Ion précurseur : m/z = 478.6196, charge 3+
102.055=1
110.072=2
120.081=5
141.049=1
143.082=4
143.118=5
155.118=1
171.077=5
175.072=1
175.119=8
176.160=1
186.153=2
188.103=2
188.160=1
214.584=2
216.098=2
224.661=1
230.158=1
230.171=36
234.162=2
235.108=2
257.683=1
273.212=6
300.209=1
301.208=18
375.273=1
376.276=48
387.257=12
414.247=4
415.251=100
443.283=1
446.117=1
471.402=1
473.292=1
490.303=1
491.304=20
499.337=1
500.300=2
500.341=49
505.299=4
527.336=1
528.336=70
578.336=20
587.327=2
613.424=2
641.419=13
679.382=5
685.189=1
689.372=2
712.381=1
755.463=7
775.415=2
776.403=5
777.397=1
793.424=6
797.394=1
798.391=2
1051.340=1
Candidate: (tmt)-ANLINTSDK(tmt) (high)
Modified residues: a TMT 6/10/11-plex tag on the N-terminus and a TMT 6/10/11-plex tag on K9
Molecular formula: C56[13C]8H110N14[15N]2O20
Calculated monoisotopic mass: 1432.8291 Da
Intensity explained: 85%
Bonds covered: 8 of 8
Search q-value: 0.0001
Observed mass: 1432.837 Da
Residues whose order the peaks leave open: none
Peak identities: {"188.103": "int NT-28", "216.098": "int NT", "230.171": "whole tag", "273.212": "a1", "301.208": "b1", "376.276": "y1", "387.257": "a2", "415.251": "b2", "473.292": "y2-18", "491.304": "y2", "500.341": "a3", "528.336": "b3", "578.336": "y3", "613.424": "a4", "641.419": "b4", "679.382": "y4", "755.463": "b5", "775.415": "y5-18", "776.403": "y5-17", "793.424": "y5"}

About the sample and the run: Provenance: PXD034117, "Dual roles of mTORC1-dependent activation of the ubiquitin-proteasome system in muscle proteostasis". In terms of species, the sample is from Mus musculus. Experimental condition: material: skeletal muscle. Digestion enzyme: trypsin. The mass spectrometer was Q Exactive HF.